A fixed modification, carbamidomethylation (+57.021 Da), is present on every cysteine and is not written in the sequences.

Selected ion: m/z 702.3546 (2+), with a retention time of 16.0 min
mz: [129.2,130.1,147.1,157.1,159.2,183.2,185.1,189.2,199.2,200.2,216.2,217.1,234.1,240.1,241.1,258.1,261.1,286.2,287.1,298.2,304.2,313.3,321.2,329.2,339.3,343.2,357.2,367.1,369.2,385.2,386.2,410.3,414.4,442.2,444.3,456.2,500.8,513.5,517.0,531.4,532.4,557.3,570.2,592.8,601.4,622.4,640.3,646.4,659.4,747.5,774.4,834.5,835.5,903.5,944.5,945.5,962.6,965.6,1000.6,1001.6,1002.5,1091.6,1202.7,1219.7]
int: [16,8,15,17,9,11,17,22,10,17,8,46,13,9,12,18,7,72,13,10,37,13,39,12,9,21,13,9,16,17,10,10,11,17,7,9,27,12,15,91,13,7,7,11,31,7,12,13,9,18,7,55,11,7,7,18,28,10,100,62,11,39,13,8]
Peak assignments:
y5: 531.4
y8: 834.5
y10: 1091.6
y3: 321.2
y3-NH3: 304.2
y11-H2O 2+: 601.4
y9: 962.6
y7: 747.5
y9-NH3: 945.5
b2: 185.1
b4: 442.2
a2: 157.1
y1-H2O: 129.2
y1: 147.1
b3: 313.3
y5 iso1: 532.4
y6: 646.4
y2: 234.1
b6-NH3: 640.3
y8 iso1: 835.5
y11: 1219.7
y2-H2O: 216.2
b5: 570.2
y9-H2O: 944.5
Proposed peptide: IAQEQSTDPISSK
How sure: firm
Not ruled out: n/a
Chemical formula: C58H98N16O24
Calculated monoisotopic mass: 1402.6940 Da
Precursor mass error: +0.5 ppm
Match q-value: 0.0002
Precursor neutral mass: 1402.695 Da
Residues the ladder does not order: I1-A2, P9-I10

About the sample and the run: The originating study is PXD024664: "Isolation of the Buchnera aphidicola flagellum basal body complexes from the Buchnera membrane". The sample comes from Buchnera aphidicola str. APS (Acyrthosiphon pisum). Conditions of this sample: strain: APS (symbiont of Acyrthosiphon pisum); material: Buchnera cells isolated from pea aphids; host: Acyrthosiphon pisum line LSR1, 4th instar. Protease: trypsin. Mass spectrometer: Orbitrap Fusion. Fragment masses are of low resolution, good to about 0.5 m/z.